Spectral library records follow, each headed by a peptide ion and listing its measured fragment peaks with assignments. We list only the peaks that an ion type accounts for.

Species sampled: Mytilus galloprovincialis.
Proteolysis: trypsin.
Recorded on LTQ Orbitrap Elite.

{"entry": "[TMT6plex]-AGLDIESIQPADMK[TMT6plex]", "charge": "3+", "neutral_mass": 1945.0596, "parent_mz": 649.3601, "data": {"101.070": [102, "Imm-Q"], "102.054": [62, "Imm-E"], "169.097": [35, "internal PA"], "173.128": [55, "internal SI-CO"], "201.123": [56, "internal SI"], "230.170": [277, "tag ion"], "284.124": [48, "internal PAD"], "358.229": [54, "b2"], "376.276": [177, "y1"], "443.319": [39, "a3"], "471.311": [64, "b3"], "507.316": [287, "y2"], "586.340": [999, "b4"], "622.345": [215, "y3"], "671.430": [33, "a5"], "693.382": [225, "y4"], "699.426": [251, "b5"], "790.433": [410, "y5"], "800.472": [72, "a6"], "828.465": [365, "b6"], "897.487": [280, "b7-H2O"], "901.457": [49, "y6-NH3"], "915.498": [354, "b7"]}}
Estimated probability: 99%

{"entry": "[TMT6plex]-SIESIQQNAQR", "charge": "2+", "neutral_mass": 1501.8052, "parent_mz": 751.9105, "data": {"101.070": [158, "Imm-Q"], "158.092": [160, "y1-NH3"], "175.119": [627, "y1"], "230.170": [984, "tag ion"], "286.151": [137, "y2-NH3"], "289.207": [369, "a1"], "303.177": [69, "y2"], "312.154": [56, "internal IES-H2O"], "314.146": [98, "internal QNA"], "317.202": [538, "b1"], "330.166": [107, "internal IES"], "374.214": [103, "y3"], "402.291": [150, "a2"], "430.286": [205, "b2"], "471.230": [155, "y4-NH3"], "488.257": [112, "y4"], "531.334": [118, "a3"], "559.329": [506, "b3"], "616.314": [101, "y5"], "618.365": [92, "a4"], "628.349": [149, "b4-H2O"], "646.360": [999, "b4"], "731.448": [195, "a5"], "741.432": [139, "b5-H2O"], "744.373": [104, "y6"], "759.445": [553, "b5"], "857.453": [106, "y7"], "859.502": [55, "a6"], "887.504": [356, "b6"], "944.490": [403, "y8"], "1015.560": [90, "b7"], "1073.535": [236, "y9"], "1186.615": [273, "y10"]}}
Estimated probability: 99%

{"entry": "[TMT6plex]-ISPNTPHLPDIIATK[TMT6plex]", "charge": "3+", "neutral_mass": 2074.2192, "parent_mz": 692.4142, "data": {"110.071": [165, "Imm-H"], "185.092": [39, "internal SP"], "207.124": [306, "internal PH-CO"], "212.103": [54, "internal PN"], "213.087": [353, "internal PD"], "230.170": [372, "tag ion"], "235.119": [226, "internal PH"], "315.259": [97, "a1"], "326.171": [251, "internal LPD"], "343.255": [126, "b1"], "348.203": [40, "internal PHL"], "376.276": [174, "y1"], "402.293": [22, "a2"], "430.286": [378, "b2"], "439.256": [46, "internal LPDI"], "477.324": [222, "y2"], "530.351": [21, "y3-H2O"], "548.361": [376, "y3"], "613.386": [64, "a4"], "641.382": [594, "b4"], "661.445": [197, "y4"], "714.435": [270, "a5"], "724.421": [207, "b5-H2O"], "742.430": [999, "b5"], "774.530": [118, "y5"], "839.480": [24, "b6"], "889.556": [58, "y6"], "948.541": [105, "a7"], "968.594": [24, "y7-H2O"], "976.542": [124, "b7"], "986.608": [380, "y7"]}}
Estimated probability: 99%

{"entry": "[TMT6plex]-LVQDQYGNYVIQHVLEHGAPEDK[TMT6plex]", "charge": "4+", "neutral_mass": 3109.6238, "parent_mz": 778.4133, "data": {"110.071": [461, "Imm-H"], "136.076": [827, "Imm-Y"], "230.170": [999, "tag ion"], "335.135": [87, "internal YGN"], "343.254": [342, "b1"], "376.275": [494, "y1"], "379.207": [95, "internal IQH"], "442.322": [442, "b2"], "478.279": [148, "internal VIQH"], "491.301": [167, "y2"], "570.381": [310, "b3"], "620.344": [129, "y3"], "685.408": [489, "b4"], "717.397": [655, "y4"], "785.472": [107, "a5"], "788.432": [138, "y5"], "813.466": [631, "b5"], "845.456": [491, "y6"], "976.521": [141, "b6"], "1033.541": [136, "b7"], "1147.587": [214, "b8"]}}
Estimated probability: 99%

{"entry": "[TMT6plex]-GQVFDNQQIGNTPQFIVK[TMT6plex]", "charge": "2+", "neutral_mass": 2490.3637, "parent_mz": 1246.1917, "data": {"230.170": [937, "tag ion"], "287.191": [352, "b1"], "373.187": [325, "internal PQF"], "376.275": [637, "y1"], "387.254": [391, "a2"], "415.250": [823, "b2"], "475.343": [340, "y2"], "486.269": [129, "internal PQFI"], "486.323": [636, "a3"], "514.318": [611, "b3"], "588.426": [291, "y3"], "633.392": [98, "a4"], "661.387": [330, "b4"], "735.498": [192, "y4"], "776.412": [999, "b5"], "890.451": [349, "b6"], "907.477": [202, "y14-NH3++"], "960.611": [352, "y6"], "990.514": [186, "a7"], "1018.514": [535, "b7"], "1061.643": [128, "y7"], "1118.575": [149, "a8"], "1146.573": [411, "b8"], "1430.709": [152, "b11"]}}
Estimated probability: 99%

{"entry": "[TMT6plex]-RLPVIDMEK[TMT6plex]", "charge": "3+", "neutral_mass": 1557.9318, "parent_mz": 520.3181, "data": {"104.053": [75, "Imm-M"], "193.639": [167, "b1++"], "230.170": [549, "tag ion"], "250.181": [44, "b2++"], "298.707": [100, "b3++"], "348.242": [64, "b4++"], "376.275": [450, "y1"], "386.272": [188, "b1"], "425.238": [41, "internal PVID"], "471.357": [125, "a2"], "482.328": [999, "b2-NH3"], "487.306": [46, "y2-H2O"], "505.318": [366, "y2"], "596.406": [45, "b3"], "636.358": [415, "y3"], "667.480": [886, "a4"], "678.450": [345, "b4-NH3"], "695.476": [214, "b4"], "751.385": [560, "y4"], "791.531": [39, "b5-NH3"], "864.472": [178, "y5"], "906.561": [144, "b6-NH3"], "923.588": [866, "b6"], "1155.667": [180, "y8-H2O"]}}
Estimated probability: 99%